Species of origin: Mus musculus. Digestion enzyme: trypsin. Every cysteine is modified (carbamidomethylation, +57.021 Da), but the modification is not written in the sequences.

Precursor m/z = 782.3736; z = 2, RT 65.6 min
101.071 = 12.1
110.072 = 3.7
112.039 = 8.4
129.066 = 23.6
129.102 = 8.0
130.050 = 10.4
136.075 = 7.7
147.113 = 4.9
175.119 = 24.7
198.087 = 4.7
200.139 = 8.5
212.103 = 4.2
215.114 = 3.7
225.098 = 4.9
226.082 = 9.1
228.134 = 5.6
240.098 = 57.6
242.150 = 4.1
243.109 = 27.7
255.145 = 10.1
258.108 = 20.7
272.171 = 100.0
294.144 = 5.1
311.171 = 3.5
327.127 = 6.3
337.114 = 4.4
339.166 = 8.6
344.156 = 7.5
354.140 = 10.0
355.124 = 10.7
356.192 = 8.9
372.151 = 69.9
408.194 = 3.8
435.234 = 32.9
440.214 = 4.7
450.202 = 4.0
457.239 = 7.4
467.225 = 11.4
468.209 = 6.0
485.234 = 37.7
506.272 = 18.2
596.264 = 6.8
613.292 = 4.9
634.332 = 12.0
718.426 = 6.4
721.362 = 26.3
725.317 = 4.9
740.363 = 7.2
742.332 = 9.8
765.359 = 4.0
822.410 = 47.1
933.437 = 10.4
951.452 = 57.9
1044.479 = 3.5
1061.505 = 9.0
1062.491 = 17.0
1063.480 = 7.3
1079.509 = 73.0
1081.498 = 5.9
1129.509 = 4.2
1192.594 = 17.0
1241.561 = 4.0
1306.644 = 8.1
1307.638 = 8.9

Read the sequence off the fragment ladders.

A precursor at m/z 782.3736 with charge 2+ means a neutral mass of 1562.733 Da.

The y ions, taken from the C-terminus, build up from water plus a proton (19.018):
y1 175.119: +156.101 = R
y2 272.171: +97.052 = P
y3 435.234: +163.063 = Y
y4 506.272: +71.038 = A
y5 634.332: +128.060 = Q
y6 721.362: +87.030 = S
y7 822.410: +101.048 = T
y8 951.452: +129.042 = E
y9 1079.509: +128.057 = Q
y10 1192.594: +113.085 = L/I
y11 1306.644: +114.050 = N
Last y -> MH+ (whole peptide): 257.10 = a gap that could be C(+57.02) + P, or E + Q

We read the b series from the N-terminus, starting from a proton (1.007):
b1 130.050: +129.043 = possibly E
b2 258.108: +128.058 = Q
b3 372.151: +114.043 = N
b4 485.234: +113.083 = L/I
b5 613.292: +128.058 = Q
b6 742.332: +129.040 = E
b 1129.509: +387.177 = a gap (residues unknown)
From: last b ion; to: whole peptide (MH+ - H2O); difference: 416.22 = a gap (residues unknown)

These steps get as far as <129.043>QNLQETSQAYPR, leaving the gaps open. Each L may be isoleucine.

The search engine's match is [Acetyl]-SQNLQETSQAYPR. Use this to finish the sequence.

129.043 = [Acetyl]-S (calculated 129.043)
The peptide's calculated mass is 1562.732 Da.

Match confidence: 99%
Annotation: 175.119 (y1), 272.171 (y2), 435.234 (y3), 506.272 (y4), 634.332 (y5), 721.362 (y6), 822.410 (y7), 951.452 (y8), 1079.509 (y9), 1192.594 (y10), 1306.644 (y11), 130.050 (b1), 258.108 (b2), 372.151 (b3), 485.234 (b4), 613.292 (b5), 742.332 (b6), 1129.509 (b10), 255.145 (y2-NH3), 933.437 (y8-H2O), 1061.505 (y9-H2O), 1062.491 (y9-NH3), 240.098 (b2-H2O), 354.140 (b3-H2O), 355.124 (b3-NH3), 467.225 (b4-H2O), 468.209 (b4-NH3), 596.264 (b5-NH3), 344.156 (a3), 457.239 (a4), 200.139 (internal NL-CO), 215.114 (internal QN-CO), 228.134 (internal NL), 242.150 (internal LQ), 243.109 (internal QN), 356.192 (internal QNL), 101.071 (imm Q), 136.075 (imm Y), 1307.638 (y11 M+1)